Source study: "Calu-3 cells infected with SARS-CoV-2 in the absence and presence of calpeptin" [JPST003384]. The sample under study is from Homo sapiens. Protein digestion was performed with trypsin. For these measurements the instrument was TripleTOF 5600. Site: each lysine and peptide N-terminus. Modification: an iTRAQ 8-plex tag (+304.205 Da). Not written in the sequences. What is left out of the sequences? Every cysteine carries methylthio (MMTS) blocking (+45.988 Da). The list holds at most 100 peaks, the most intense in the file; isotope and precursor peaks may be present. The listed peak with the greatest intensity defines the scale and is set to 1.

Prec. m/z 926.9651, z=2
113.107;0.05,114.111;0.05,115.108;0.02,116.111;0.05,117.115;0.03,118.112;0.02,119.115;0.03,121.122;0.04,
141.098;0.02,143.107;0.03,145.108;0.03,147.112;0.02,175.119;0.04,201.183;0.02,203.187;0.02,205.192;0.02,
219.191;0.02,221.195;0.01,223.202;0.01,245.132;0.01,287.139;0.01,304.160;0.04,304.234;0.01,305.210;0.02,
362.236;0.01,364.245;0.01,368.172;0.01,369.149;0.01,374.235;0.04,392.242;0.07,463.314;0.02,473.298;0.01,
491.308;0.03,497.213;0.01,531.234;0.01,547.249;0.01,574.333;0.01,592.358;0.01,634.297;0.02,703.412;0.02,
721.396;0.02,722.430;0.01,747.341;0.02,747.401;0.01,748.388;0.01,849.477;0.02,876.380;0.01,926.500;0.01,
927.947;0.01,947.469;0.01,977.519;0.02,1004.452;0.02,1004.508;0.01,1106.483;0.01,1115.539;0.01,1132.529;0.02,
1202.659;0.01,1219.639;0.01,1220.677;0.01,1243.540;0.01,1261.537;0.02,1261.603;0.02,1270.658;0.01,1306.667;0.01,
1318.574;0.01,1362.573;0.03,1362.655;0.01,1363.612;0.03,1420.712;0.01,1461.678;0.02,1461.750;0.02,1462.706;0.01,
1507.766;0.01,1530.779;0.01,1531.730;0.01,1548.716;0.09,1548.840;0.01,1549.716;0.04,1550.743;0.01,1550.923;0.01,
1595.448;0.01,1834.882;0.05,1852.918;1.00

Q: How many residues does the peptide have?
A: Peptide length = 14 residues.

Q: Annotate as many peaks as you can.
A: 175.119 [y1] | 304.160 [y2] | 547.249 [y4] | 1004.452 [y9] | 1132.529 [y10] | 1261.537 [y11] | 1461.678 [y13] | 392.242 [b1] | 491.308 [b2] | 592.358 [b3] | 721.396 [b4] | 849.477 [b5] | 977.519 [b7] | 1219.639 [b9] | 1306.667 [b10] | 1420.712 [b11] | 287.139 [y2-NH3] | 1243.540 [y11-H2O] | 473.298 [b2-H2O] | 1531.730 [b12-H2O] | 364.245 [a1] | 463.314 [a2] | 1852.918 [precursor] | 305.210 [cleaved tag] | 113.107 [reporter] | 114.111 [reporter] | 115.108 [reporter] | 116.111 [reporter] | 117.115 [reporter] | 118.112 [reporter] | 119.115 [reporter] | 121.122 [reporter]

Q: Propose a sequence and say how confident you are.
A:
#1 SVTEQGAELSNEER (99%)

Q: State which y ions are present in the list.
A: y1, y2, y4, y9, y10, y11 and y13.